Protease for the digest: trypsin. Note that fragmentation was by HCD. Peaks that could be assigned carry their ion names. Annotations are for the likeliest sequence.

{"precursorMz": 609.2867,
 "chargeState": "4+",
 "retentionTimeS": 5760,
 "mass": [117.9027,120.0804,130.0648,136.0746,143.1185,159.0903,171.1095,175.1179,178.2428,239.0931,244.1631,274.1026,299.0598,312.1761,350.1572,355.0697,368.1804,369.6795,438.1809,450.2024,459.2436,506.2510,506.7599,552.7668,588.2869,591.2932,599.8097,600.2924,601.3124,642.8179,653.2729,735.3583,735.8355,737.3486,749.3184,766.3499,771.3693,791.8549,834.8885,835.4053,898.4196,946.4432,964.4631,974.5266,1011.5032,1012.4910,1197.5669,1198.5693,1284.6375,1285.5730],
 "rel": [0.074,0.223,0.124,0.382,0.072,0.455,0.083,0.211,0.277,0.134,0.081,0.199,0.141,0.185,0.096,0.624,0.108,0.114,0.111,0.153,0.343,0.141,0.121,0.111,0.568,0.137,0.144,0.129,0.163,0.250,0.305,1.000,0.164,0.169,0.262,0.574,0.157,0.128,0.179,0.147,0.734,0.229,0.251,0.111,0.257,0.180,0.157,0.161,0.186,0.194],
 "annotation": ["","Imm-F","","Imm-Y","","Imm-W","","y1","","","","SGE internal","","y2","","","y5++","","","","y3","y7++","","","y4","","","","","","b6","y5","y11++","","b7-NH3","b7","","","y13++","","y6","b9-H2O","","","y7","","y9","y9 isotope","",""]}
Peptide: TNQGHDLPTWSGELYFEFHR - 0.99
PTMs: none | Share of listed intensity explained: 59% | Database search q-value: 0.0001 | Precursor neutral mass: 2433.118 Da